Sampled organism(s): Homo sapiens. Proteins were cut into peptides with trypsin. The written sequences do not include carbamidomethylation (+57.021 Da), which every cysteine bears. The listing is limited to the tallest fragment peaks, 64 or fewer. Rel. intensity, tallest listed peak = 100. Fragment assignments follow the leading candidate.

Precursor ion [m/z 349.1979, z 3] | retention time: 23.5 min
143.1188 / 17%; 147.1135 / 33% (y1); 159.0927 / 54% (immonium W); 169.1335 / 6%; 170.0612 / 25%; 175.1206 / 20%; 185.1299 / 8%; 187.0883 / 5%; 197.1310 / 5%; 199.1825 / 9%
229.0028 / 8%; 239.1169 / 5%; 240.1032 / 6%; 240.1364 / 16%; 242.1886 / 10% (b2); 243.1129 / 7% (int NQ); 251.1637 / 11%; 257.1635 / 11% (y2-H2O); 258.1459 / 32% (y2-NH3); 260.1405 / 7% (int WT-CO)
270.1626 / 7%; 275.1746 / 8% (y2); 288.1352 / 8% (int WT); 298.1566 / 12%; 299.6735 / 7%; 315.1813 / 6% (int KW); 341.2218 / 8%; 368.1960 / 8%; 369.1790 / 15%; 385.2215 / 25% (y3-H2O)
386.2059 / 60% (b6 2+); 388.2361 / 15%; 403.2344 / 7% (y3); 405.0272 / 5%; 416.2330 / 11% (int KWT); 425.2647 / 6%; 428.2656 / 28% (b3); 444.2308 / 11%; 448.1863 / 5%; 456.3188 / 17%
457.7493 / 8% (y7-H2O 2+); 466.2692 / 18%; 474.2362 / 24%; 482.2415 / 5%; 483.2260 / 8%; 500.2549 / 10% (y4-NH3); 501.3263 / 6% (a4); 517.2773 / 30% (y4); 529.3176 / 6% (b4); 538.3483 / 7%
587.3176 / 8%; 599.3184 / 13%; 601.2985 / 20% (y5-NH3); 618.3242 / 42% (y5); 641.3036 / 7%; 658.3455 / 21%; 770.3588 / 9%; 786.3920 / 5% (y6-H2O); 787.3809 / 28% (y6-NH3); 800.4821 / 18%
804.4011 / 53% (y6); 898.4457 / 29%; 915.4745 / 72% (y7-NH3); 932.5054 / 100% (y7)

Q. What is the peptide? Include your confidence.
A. LKWTNQQK (0.99)

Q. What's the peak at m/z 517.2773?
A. The annotation at m/z 517.2773 is y4, which stands for the last 4 residues (NQQK), charge 1+.

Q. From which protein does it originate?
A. Complement factor H-related protein 2 (CFHR2, P36980), residues 221 to 228.

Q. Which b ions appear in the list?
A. b2, b3, b4 and b6.

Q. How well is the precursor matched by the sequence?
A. Theoretical m/z 349.1978; mass error +0.2 ppm.